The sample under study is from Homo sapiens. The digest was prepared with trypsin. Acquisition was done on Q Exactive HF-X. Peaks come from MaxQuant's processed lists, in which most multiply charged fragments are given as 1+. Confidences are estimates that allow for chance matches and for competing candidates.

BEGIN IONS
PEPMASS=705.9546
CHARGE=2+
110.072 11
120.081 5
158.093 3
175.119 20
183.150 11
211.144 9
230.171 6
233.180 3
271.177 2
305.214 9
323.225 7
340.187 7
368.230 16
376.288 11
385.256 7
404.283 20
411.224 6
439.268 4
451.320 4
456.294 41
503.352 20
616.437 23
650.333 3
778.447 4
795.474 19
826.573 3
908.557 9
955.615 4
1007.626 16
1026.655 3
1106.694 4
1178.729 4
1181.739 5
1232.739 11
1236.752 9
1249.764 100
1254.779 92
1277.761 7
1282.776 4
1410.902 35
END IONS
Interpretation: (tmtpro)-VVLPIEAPIR (confidence 99%)
Modifications: a TMTpro tag on the N-terminus
Chemical formula: C60[13C]7H116N14[15N]2O16
Calculated monoisotopic mass: 1409.8931 Da
Precursor error: +1.1 ppm
Intensity explained: 49%
Bonds covered: 7 of 9
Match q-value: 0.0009
From protein: Cytochrome c oxidase subunit 2 (MT-CO2, P00403)
Protein positions: 142-151
Taxon: Homo sapiens
Neutral mass: 1409.895 Da
Order not fixed by the main ion series: P4-I5, P8-I9
Fragment annotation: y1-NH3 (158.093), y1 (175.119), y2-NH3 (271.177), tag ion (305.214), int. PIE (340.187), y3-NH3 (368.230), a1 (376.288), y3 (385.256), b1 (404.283), int. PIEA (411.224), y4-NH3 (439.268), y4 (456.294), b2 (503.352), b3 (616.437), y7-NH3 (778.447), y7 (795.474), b5 (826.573), y8 (908.557), b6 (955.615), y9 (1007.626), b7 (1026.655), precursor (1410.902)